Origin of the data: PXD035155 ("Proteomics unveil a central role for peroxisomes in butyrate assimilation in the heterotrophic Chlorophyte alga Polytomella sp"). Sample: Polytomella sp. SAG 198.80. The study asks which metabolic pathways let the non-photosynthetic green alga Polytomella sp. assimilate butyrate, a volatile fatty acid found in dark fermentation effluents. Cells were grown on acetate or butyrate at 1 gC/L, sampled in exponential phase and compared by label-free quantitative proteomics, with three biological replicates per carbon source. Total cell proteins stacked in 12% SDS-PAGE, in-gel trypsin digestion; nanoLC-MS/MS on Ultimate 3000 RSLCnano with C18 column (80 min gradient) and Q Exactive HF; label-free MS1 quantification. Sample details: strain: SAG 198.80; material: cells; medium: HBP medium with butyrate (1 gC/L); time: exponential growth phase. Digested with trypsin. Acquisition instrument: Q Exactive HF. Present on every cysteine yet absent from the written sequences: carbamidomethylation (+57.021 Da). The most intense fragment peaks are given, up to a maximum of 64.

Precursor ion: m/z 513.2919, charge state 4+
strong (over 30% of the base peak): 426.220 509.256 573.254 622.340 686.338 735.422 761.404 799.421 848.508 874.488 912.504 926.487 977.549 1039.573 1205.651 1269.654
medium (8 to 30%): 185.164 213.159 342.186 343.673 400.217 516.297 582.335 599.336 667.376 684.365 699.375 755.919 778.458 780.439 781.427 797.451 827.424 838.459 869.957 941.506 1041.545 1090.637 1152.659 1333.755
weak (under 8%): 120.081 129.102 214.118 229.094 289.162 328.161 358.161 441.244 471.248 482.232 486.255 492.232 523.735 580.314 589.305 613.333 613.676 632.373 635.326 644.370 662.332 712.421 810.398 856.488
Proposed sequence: VLVNNLKDLELLLM[Oxidation]HNR (99%)
Mods: oxidation on M14
Molecular formula: C90H156N26O26S
Theoretical neutral mass: 2049.1405 Da
Intensity explained: 68%
Bonds covered: 12 of 16
Neutral mass: 2049.138 Da
Labelled peaks: 185.164 -> a(2); 213.159 -> b(2); 289.162 -> y(2); 328.161 -> int. VNN; 343.673 -> y(5)^2; 358.161 -> int. DLE; 400.217 -> y(6)^2; 426.220 -> y(3); 441.244 -> int. LVNN; 486.255 -> int. KDLE; 509.256 -> y(4)-CH4SO; 573.254 -> y(4); 580.314 -> y(14)^3; 613.333 -> y(15)^3; 622.340 -> y(5)-CH4SO; 635.326 -> y(10)^2; 667.376 -> y(11)-CH4SO^2; 686.338 -> y(5); 699.375 -> y(11)^2; 735.422 -> y(6)-CH4SO; 755.919 -> y(12)^2; 799.421 -> y(6); 848.508 -> y(7)-CH4SO; 869.957 -> y(14)^2; 912.504 -> y(7); 977.549 -> y(8)-CH4SO; 1041.545 -> y(8); 1090.637 -> y(9)-CH4SO; 1205.651 -> y(10)-CH4SO; 1269.654 -> y(10); 1333.755 -> y(11)-CH4SO